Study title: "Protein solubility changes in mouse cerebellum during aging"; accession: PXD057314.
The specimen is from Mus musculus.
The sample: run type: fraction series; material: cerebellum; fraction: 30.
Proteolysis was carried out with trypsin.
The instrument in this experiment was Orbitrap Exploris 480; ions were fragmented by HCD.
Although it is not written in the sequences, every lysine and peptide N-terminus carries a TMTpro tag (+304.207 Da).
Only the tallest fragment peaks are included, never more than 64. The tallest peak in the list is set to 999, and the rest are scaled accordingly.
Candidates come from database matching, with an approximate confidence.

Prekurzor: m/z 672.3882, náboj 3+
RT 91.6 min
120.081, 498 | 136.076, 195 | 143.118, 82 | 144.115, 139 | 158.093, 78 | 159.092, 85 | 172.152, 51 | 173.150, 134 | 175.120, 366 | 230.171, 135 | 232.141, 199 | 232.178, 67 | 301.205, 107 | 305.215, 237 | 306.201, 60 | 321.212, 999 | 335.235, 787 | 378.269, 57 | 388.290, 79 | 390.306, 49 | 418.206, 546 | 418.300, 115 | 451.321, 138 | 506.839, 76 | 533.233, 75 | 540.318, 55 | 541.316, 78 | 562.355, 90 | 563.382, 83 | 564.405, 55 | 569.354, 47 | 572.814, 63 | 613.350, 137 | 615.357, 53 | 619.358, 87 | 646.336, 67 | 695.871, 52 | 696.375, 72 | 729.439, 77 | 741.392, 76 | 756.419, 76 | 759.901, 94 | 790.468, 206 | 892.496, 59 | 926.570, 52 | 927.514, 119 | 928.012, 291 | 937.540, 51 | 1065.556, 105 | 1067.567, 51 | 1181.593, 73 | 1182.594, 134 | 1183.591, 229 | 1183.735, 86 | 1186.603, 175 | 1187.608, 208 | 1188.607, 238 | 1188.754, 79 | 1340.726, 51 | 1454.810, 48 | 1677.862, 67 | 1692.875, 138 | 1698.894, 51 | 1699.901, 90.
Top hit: GSLLDFLKDGEGR - very strong
Formula: C77[13C]14H149N19[15N]4O27
Theoretical neutral mass: 2014.1344 Da
Error: +4.1 ppm
Backbone bonds with an ion: 8 of 12
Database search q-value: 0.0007
From protein: Tyrosine-protein kinase Fyn (Fyn, P39688)
Position in protein: 348-360
Protein's organism: Mus musculus
Marked peaks:
m/z 175.12: y1
m/z 232.14: y2
m/z 418.21: y4
m/z 533.23: y5
m/z 613.35: y8(2+)
m/z 1340.73: y9
m/z 562.36: b3
m/z 790.47: b5
m/z 937.54: b6
m/z 158.09: y1-17
m/z 120.08: immonium F
m/z 305.22: cleaved tag